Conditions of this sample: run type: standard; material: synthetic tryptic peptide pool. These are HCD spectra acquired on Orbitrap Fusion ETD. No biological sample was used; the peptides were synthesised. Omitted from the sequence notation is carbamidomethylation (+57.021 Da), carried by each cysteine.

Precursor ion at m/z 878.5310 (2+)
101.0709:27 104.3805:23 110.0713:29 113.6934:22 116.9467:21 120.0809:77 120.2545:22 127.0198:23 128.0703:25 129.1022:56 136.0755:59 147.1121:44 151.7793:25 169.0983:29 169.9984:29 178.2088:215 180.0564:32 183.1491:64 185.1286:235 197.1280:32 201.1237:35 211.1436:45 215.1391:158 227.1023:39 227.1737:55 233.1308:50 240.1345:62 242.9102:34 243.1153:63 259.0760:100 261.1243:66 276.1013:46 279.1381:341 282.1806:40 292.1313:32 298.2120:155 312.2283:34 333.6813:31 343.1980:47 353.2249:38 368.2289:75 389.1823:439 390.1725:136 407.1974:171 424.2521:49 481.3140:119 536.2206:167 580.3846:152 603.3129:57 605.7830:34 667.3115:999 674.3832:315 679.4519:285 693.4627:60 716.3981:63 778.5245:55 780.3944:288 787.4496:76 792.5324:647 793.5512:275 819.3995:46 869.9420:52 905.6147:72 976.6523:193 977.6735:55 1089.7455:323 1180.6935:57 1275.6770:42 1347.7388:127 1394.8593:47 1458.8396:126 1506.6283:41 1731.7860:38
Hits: {"LAIPAAKLVVLPYQM(+15.99)L": "90%"}
Monoisotopic mass: 1755.0369 Da | Intensity explained: 56% | Precursor neutral mass: 1755.047 Da | Stretches of unproven order: L1-A2, P4-L8, P12-Y13, M15-L16
Fragment assignments: 667.3115 (y5), 389.1823 (y3-H2O), 279.1381 (y2), 1089.7455 (b11), 780.3944 (y6), 185.1286 (b2), 976.6523 (b10), 407.1974 (y3), 536.2206 (PYQM(+15.99) internal), 215.1391 (y2-CH4SO), 298.2120 (b3), 580.3846 (PAAKLV internal), 390.1725 (y3-NH3), 1458.8396 (y13), 481.3140 (PAAKL internal), 368.2289 (PAAK internal), 261.1243 (y2-H2O), 716.3981 (y6-CH4SO), 240.1345 (PAA internal), 136.0755 (Y immonium), 603.3129 (y5-CH4SO), 778.5245 (b8), 343.1980 (y3-CH4SO), 1394.8593 (y13-CH4SO), 282.1806 (AIP internal), 312.2283 (LVV internal), 101.0709 (Q immonium)